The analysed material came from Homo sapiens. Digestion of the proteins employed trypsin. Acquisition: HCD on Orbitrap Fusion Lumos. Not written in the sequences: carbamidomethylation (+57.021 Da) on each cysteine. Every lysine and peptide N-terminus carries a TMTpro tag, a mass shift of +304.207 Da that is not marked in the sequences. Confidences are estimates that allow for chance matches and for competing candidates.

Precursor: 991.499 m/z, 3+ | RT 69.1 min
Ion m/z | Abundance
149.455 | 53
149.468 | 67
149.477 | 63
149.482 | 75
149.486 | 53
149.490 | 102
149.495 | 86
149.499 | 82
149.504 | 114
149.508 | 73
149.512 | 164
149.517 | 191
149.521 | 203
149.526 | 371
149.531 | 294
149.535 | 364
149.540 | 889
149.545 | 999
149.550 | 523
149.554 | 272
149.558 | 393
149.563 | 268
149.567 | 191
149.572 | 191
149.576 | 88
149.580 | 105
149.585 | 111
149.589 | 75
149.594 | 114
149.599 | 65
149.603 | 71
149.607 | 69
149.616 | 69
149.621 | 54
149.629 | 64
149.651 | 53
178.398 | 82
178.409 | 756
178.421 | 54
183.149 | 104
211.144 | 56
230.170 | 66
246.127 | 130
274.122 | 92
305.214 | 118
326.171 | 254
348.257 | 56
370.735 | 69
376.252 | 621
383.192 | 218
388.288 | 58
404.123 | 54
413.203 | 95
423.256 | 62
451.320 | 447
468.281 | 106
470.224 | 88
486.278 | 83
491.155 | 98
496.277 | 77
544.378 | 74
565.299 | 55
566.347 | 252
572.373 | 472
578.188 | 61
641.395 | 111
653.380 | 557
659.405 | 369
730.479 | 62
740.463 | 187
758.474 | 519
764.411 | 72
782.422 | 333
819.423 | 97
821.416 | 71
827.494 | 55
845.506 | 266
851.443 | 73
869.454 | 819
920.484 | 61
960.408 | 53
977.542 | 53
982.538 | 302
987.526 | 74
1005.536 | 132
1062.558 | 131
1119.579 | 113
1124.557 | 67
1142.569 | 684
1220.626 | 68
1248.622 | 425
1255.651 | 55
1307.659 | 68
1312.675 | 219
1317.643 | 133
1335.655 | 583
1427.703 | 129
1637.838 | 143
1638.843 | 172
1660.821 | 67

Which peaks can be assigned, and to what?
- 451.320: y1 +K
- 566.347: y2 +D
- 653.380: y3 +S
- 782.422: y4 +E
- 869.454: y5 +S
- 982.538: y6 +L
- 1142.569: y7 +C
- 1255.651: y8 +I
- 1312.675: y9 +G
- 1427.703: y10 +D
- 1637.838: y12 +PL
- 819.423: y12(2+)
- 376.252: b1 +A
- 572.373: b3 +PV
- 659.405: b4 +S
- 758.474: b5 +V
- 845.506: b6 +S
- 1005.536: b7 +C
- 1062.558: b8 +G
- 1119.579: b9 +G
- 1248.622: b10 +E
- 1335.655: b11 +S
- 1660.821: b14 +PLD
- 764.411: y4-H2O
- 851.443: y5-H2O
- 1124.557: y7-H2O
- 641.395: b4-H2O
- 740.463: b5-H2O
- 827.494: b6-H2O
- 987.526: b7-H2O
- 1317.643: b11-H2O
- 348.257: a1
- 544.378: a3
- 730.479: a5
- 977.542: a7
- 1220.626: a10
- 1307.659: a11
- 183.149: int(PL-CO)
- 211.144: int(PL)
- 246.127: int(IC-CO)
- 274.122: int(IC)
- 326.171: int(PLD)
- 383.192: int(PLDG)
- 404.123: int(CGGE)
- 413.203: int(SPLD)
- 496.277: int(PLDGI)
- 305.214: tag ion
- 1638.843: y12 isotope

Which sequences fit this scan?
APVSVSCGGESPLDGICLSESDK (99%)

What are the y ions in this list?
y1, y2, y3, y4, y5, y6, y7, y8, y9, y10 and y12.

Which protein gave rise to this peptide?
Transforming acidic coiled-coil-containing protein 1 (TACC1, O75410), residues 581 to 603.